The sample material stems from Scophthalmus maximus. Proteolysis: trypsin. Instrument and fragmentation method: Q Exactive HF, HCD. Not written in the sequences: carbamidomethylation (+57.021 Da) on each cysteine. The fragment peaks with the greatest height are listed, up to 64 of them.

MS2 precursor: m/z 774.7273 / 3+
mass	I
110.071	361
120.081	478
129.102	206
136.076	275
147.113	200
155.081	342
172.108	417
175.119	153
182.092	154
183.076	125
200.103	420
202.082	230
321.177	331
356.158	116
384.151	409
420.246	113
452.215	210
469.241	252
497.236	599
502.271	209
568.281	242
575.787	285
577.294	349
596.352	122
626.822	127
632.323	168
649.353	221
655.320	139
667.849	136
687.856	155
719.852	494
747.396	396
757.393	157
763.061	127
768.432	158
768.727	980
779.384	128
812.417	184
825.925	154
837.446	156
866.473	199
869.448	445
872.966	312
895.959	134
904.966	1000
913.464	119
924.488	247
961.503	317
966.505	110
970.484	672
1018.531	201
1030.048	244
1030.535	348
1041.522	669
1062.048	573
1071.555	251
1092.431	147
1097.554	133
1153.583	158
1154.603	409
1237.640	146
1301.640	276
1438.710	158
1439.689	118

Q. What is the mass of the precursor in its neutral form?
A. The neutral mass is 2321.160 Da, from (m/z − 1.00728) × 3.

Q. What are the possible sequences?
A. QASNIASLVHM(ox)IAGTYTQVSSK
Reliability: 99%

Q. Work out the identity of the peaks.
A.
- 904.966: y(17)++
- 768.727: parent-H2O+++
- 970.484: y(9)
- 1041.522: y(10)
- 497.236: b(5)-NH3
- 1062.048: y(20)++
- 719.852: y(13)++
- 869.448: y(16)++
- 200.103: b(2)
- 172.108: a(2)
- 1154.603: y(11)
- 384.151: b(4)-NH3
- 110.071: imm H
- 321.177: y(3)
- 961.503: y(18)++
- 872.966: y(17)-CH4SO++
- 575.787: b(11)-H2O++
- 1301.640: y(12)
- 136.076: imm Y
- 1030.048: y(20)-CH4SO++
- 568.281: b(6)-NH3
- 202.082: internal-SN
- 649.353: y(6)
- 502.271: b(10)-H2O++
- 129.102: y(1)-H2O
- 1018.531: y(19)++
- 147.113: y(1)
- 866.473: b(9)-H2O
- 812.417: y(7)
- 632.323: y(6)-NH3
- 1438.710: y(13)
- 837.446: y(16)-CH4SO++
- 687.856: y(13)-CH4SO++
- 825.925: y(15)++
- 182.092: b(2)-H2O
- 1237.640: y(12)-CH4SO
- 667.849: b(13)-H2O++
- 895.959: y(17)-H2O++
- 1097.554: y(21)++
- 183.076: b(2)-NH3
- 913.464: y(8)
- 420.246: y(4)

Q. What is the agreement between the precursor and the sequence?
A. From the calculated m/z, 774.7301, an error of -3.6 ppm follows.

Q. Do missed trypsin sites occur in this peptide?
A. Count: 0.